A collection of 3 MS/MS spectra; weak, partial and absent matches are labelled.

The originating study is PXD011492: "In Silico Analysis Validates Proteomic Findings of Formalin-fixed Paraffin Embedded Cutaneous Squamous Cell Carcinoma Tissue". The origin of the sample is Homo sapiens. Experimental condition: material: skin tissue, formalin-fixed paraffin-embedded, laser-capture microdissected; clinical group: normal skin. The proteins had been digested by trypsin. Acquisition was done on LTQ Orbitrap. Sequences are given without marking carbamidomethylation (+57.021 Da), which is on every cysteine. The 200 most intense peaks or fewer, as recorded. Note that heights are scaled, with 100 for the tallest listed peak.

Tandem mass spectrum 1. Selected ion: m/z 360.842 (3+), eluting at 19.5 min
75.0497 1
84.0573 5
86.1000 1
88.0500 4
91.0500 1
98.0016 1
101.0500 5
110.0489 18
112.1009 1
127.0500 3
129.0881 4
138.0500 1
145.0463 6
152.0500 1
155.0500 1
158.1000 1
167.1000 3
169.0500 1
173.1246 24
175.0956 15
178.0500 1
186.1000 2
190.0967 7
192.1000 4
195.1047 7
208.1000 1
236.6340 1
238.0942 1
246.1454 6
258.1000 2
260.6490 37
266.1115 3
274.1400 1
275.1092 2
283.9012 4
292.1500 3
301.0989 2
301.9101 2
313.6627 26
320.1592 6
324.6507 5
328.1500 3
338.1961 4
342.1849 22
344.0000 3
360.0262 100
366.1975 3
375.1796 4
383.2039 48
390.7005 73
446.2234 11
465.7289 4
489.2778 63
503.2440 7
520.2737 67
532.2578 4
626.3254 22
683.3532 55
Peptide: DGQPGHKGER, probability 70%
Identified fragments:
| m/z | ion |
|---|---|
| 489.2778 | y4 |
| 626.3254 | y5 |
| 683.3532 | y6 |
| 342.1849 | y6++ |
| 236.6340 | y4-NH3++ |
| 446.2234 | y8-NH3++ |

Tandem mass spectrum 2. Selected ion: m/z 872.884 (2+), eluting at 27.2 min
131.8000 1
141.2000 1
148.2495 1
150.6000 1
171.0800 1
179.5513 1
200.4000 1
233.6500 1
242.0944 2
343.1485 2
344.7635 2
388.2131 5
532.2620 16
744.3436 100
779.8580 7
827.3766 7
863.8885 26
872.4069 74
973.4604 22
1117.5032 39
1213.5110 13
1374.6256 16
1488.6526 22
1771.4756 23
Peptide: no peptide assigned

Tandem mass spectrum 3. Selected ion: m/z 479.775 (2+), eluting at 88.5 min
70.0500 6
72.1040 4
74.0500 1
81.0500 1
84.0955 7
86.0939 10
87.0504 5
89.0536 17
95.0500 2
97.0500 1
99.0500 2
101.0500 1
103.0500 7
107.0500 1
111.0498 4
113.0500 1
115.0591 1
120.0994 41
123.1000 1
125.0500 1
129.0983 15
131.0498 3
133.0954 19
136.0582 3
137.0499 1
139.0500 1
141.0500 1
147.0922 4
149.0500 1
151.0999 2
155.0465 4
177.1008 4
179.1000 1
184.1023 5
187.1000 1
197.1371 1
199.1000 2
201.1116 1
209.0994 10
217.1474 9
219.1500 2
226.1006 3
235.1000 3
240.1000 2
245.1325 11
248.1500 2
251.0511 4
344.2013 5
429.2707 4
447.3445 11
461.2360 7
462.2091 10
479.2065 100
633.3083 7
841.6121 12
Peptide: not identified